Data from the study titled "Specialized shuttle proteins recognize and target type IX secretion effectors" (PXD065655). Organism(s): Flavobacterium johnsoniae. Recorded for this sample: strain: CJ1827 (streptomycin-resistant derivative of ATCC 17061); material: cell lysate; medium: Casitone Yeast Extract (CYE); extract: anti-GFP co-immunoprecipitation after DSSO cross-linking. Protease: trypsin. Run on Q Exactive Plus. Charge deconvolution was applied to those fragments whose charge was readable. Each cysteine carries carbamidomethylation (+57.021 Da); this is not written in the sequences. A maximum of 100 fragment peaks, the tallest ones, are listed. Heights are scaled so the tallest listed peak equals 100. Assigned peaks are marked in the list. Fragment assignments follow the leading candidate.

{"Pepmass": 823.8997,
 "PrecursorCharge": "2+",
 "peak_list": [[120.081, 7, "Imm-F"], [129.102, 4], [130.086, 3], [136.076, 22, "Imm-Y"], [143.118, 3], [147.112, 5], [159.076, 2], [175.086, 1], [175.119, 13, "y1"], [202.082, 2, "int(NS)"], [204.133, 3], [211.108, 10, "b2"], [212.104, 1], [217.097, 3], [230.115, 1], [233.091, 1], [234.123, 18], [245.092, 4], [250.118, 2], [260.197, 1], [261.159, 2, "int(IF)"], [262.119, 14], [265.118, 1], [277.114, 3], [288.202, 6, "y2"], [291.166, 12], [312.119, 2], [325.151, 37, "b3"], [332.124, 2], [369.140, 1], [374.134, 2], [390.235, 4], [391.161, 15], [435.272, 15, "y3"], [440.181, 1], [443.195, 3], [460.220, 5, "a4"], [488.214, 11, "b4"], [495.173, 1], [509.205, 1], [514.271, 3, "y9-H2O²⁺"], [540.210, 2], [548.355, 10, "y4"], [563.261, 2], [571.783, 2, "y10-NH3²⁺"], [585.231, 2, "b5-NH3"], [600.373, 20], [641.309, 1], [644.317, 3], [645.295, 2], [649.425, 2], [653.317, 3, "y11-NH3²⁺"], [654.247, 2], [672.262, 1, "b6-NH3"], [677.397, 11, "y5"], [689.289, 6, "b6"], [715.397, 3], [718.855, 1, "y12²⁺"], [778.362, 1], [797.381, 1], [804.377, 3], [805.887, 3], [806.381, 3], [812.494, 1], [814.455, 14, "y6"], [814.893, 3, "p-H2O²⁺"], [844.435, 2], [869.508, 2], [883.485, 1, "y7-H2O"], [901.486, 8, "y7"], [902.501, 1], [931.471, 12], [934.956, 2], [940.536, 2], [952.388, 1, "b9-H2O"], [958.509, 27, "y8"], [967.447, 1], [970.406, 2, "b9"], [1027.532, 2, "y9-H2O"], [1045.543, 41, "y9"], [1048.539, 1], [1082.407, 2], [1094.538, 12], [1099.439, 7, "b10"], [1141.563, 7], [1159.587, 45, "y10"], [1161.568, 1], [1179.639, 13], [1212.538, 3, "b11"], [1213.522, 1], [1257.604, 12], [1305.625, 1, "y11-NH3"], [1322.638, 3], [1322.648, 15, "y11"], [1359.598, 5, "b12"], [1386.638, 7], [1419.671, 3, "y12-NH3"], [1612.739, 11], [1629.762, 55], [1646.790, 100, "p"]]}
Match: LN[Ammonia-loss]NYNSGSHEIFLR
Certainty: 70%
Other possibilities: nothing close
Precursor neutral mass: 1645.785 Da